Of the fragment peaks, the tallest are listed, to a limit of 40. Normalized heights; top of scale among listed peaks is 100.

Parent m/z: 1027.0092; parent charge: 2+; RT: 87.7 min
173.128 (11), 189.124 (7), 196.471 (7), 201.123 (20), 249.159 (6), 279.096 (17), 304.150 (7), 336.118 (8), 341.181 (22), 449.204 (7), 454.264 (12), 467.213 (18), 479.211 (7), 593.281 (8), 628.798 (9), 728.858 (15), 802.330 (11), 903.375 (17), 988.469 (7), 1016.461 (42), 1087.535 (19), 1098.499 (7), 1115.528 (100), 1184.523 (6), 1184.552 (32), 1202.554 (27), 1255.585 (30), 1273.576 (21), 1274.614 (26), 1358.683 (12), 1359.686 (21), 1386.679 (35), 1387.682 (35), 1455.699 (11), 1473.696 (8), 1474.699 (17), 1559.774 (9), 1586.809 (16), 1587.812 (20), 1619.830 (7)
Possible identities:
1. EGSQRDETIVSALSLYDGL (prob. 99%)
Modifications: none | Calculated monoisotopic mass: 2052.0011 Da | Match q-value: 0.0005 | Organism: Sordaria macrospora | Observed mass: 2052.004 Da | Termini: one end was not made by the enzyme
Annotated peaks: internal-LS-CO (173.128), y2 (189.124), internal-LS (201.123), internal-YD (279.096), y3 (304.150), internal-YDG (336.118), y4-H2O (449.204), y4 (467.213), internal-SLYD (479.211), b7 (802.330), b8 (903.375), a9 (988.469), b9 (1016.461), a10 (1087.535), b10-NH3 (1098.499), b10 (1115.528), b11-H2O (1184.552), b11 (1202.554), b12-H2O (1255.585), a13 (1358.683), b13 (1386.679), b13 13C (1387.682), b14-H2O (1455.699), b14 (1473.696), b15 (1586.809), b15 13C (1587.812)

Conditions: Species sampled: Sordaria macrospora. Digestion of the proteins employed trypsin.